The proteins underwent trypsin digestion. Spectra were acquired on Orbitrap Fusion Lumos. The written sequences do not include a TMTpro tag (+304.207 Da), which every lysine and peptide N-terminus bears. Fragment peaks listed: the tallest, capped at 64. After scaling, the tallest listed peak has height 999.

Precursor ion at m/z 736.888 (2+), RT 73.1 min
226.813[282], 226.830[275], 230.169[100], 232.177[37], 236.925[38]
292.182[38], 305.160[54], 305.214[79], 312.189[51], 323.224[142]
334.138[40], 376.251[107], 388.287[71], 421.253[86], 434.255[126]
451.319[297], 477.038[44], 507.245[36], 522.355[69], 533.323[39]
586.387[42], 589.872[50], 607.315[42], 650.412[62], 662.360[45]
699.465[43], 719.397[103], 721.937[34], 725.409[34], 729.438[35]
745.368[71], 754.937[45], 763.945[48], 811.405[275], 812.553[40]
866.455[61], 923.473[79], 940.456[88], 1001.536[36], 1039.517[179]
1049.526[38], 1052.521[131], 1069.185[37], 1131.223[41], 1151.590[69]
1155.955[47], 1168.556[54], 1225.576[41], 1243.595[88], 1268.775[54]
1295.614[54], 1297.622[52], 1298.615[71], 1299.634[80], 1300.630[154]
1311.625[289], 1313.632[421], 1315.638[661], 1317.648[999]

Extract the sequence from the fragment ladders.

In neutral form, the 2+ precursor at m/z 736.888 has a mass of 1471.761 Da.

The y series goes from the C-terminus, and its starting value is water plus a proton (19.018):
y? 421.253: +402.235 = a stretch that the mass alone does not identify
y? 607.315: +186.062 = a mass that would fit W, or A + D, or E + G
y? 811.405: +204.090 = a mass that would fit F + G
y? 940.456: +129.051 = E
y? 1039.517: +99.061 = V
Remaining mass between the last y ion and MH+: 433.25 = E with the terminal +304.21

b ladder from the N-terminus, baseline proton = 1.007:
b1 434.255: +433.248 = E with the terminal +304.21
b2 533.323: +99.068 = V
b3 662.360: +129.037 = E
b4 719.397: +57.037 = G
b5 866.455: +147.058 = F
b6 923.473: +57.018 = G
b7 1052.521: +129.048 = E
b8 1151.590: +99.069 = V
The gap from the last b ion to the whole peptide (MH+, less water) is 303.17, which corresponds to a mass that would fit F + R

Reading, N- to C-terminus: EVEGFGEV<303.17> (unresolved stretches are given as masses).

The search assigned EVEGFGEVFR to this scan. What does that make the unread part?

FR weighs 303.170, for the gap of 303.17.
Its calculated mass is 1471.763 Da, and the precursor gives 1471.761.

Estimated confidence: 0.99
Ions assigned: y3 421.253 | y5 607.315 | y7 811.405 | y8 940.456 | y9 1039.517 | b1 434.255 | b2 533.323 | b3 662.360 | b4 719.397 | b5 866.455 | b6 923.473 | b7 1052.521 | b8 1151.590 | y2-17 305.160 | internal EGF 334.138 | cleaved tag 305.214